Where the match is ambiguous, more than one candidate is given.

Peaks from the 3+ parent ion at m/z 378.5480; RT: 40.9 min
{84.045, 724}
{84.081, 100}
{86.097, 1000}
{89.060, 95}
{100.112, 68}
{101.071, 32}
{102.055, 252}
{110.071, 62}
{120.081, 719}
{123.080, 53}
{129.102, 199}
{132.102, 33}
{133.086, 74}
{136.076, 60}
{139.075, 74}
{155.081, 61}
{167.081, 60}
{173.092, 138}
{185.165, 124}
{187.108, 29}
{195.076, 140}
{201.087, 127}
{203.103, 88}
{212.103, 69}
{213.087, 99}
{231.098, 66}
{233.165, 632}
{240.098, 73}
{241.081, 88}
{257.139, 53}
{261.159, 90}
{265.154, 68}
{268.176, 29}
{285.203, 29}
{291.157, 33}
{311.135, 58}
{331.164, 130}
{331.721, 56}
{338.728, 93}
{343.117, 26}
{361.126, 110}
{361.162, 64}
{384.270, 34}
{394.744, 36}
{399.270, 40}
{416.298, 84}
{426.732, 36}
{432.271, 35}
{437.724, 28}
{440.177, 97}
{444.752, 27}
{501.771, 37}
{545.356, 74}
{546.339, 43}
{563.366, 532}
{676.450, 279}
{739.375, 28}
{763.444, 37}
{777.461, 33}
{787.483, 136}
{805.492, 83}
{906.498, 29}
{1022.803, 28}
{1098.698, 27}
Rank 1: QEAELFRKI 0.99
Modifications: none
Formula: C51H84N14O15
Calculated monoisotopic mass: 1132.6241 Da
Backbone bonds with an ion: 6 of 8
Taxon: Homo sapiens
Stretches of unproven order: Q1-A3
Assignments: 86.10 is Imm-L/I, 84.05 is Imm-E-H2O, 120.08 is Imm-F, 233.17 is internal LF-CO, 563.37 is y4, 676.45 is y5, 102.06 is Imm-E, 173.09 is internal EA-CO, 787.48 is y6-H2O, 201.09 is internal EA, 84.08 is Imm-K-NH3, 440.18 is b4-H2O, 338.73 is y5^2+, 261.16 is internal LF, 241.08 is b2-NH3, 416.30 is y3, 805.49 is y6, 545.36 is y4-H2O, 240.10 is b2-H2O, 311.14 is b3-H2O, 546.34 is y4-NH3, 399.27 is y3-NH3, 501.77 is b8^2+, 432.27 is internal FRK, 132.10 is y1, 101.07 is a1, 285.20 is internal RK, 437.72 is b7^2+

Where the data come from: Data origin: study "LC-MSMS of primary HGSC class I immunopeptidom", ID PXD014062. Taxonomy: Homo sapiens. Tumor homogenized in CHAPS lysis buffer; MHC class I peptides immunoprecipitated with W6/32 antibody beads, dried; nano-LC C18 56-min gradient on Q Exactive HF, data-dependent top-20 MS/MS. Sample details: material: ovarian tumor tissue; clinical group: high-grade serous ovarian carcinoma; extract: MHC class I immunoprecipitated peptides (W6/32). These peptides were analyzed without prior protease digestion. Measured on Q Exactive HF.